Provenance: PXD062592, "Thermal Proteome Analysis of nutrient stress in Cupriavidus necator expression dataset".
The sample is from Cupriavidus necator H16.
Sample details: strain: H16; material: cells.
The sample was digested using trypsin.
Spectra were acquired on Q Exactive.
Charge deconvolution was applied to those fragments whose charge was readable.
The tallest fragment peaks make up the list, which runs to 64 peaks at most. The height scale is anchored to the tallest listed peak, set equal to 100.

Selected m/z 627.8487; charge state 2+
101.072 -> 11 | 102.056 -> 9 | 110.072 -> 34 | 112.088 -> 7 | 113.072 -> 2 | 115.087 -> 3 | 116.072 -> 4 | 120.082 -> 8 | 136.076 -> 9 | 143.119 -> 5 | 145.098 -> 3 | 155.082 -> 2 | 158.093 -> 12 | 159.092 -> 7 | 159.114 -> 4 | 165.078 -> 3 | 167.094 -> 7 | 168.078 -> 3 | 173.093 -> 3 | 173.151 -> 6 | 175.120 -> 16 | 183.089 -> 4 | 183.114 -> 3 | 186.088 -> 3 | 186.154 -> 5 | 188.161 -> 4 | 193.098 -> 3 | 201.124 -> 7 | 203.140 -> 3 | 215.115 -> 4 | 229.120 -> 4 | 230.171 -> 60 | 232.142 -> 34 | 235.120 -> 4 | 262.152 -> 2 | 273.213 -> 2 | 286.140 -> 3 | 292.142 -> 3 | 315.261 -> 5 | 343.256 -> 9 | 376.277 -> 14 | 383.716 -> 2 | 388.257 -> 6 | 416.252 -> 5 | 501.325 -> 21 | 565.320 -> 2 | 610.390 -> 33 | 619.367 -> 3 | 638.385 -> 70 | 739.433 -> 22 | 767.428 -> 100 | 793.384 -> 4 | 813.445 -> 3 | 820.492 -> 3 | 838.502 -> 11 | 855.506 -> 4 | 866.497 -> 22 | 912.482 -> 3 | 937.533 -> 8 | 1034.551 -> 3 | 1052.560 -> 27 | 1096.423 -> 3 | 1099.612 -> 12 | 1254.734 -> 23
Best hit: [TMT6plex]-LTGHEVADLA (99%)
Mods: a TMT 6/10/11-plex tag on the N-terminus
Matched intensity: 63%
Backbone bonds with an ion: 7 of 9
From protein: 1-(5-phosphoribosyl)-5-[(5-phosphoribosylamino)methylideneamino] imidazole-4-carboxamide isomerase (hisA, Q0K692)
Protein positions: 145-154
Peaks accounted for: 102.056 -> immonium E | 110.072 -> immonium H | 201.124 -> internal EV-CO | 203.140 -> y2+ | 229.120 -> internal EV | 230.171 -> whole tag | 286.140 -> internal VAD | 315.261 -> a1+ | 343.256 -> b1+ | 501.325 -> b3+ | 610.390 -> a4+ | 638.385 -> b4+ | 739.433 -> a5+ | 767.428 -> b5+ | 793.384 -> y8-H2O+ | 838.502 -> a6+ | 866.497 -> b6+ | 937.533 -> b7+ | 1034.551 -> b8-H2O+ | 1052.560 -> b8+